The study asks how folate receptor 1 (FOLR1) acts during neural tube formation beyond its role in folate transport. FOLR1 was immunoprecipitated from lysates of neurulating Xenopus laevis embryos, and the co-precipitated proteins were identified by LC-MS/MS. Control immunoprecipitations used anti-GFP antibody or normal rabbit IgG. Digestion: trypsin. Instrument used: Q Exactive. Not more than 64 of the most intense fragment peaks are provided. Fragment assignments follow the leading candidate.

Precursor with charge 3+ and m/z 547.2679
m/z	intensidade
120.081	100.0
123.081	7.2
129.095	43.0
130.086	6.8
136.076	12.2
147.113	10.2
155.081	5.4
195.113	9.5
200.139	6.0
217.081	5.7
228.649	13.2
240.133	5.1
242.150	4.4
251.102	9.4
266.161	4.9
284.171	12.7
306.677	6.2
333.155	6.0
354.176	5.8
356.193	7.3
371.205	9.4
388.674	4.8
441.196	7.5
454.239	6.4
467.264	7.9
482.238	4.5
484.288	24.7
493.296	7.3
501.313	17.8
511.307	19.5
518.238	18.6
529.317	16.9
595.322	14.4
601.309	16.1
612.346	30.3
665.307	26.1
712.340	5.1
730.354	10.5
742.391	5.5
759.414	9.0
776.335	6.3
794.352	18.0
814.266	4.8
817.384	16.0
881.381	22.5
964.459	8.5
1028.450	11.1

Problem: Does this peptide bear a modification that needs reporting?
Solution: Yes, the peptide carries oxidation on M11.

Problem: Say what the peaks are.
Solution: 120.081 b(2)-H2O²⁺, 130.086 y(1)-NH3, 147.113 y(1), 217.081 internal SE, 240.133 b(2)-NH3, 242.150 internal IQ, 266.161 y(2)-H2O, 284.171 y(2), 306.677 b(5)²⁺, 333.155 y(5)²⁺, 354.176 b(3)-NH3, 356.193 internal QNI, 371.205 b(3), 388.674 y(6)-H2O²⁺, 441.196 y(7)²⁺, 454.239 y(4)-CH4SO, 467.264 b(4)-NH3, 484.288 b(4), 518.238 y(4), 595.322 b(5)-NH3, 601.309 y(5)-CH4SO, 612.346 b(5), 665.307 y(5), 730.354 y(6)-CH4SO, 742.391 b(6)-NH3, 759.414 b(6), 776.335 y(6)-H2O, 794.352 y(6), 817.384 y(7)-CH4SO, 881.381 y(7), 1028.450 y(8)

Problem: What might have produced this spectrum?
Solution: {"KQNIQFSEFSM[+15.9949]HK": 0.99}

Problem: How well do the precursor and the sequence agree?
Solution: Taking 547.2681 as the calculated m/z, the error equals -0.3 ppm.

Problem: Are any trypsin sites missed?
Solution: 1 found, after K1.

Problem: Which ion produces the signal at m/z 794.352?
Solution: The ion observed at m/z 794.352 is y(6). It represents the last 6 residues (EFSMHK), charge 1+.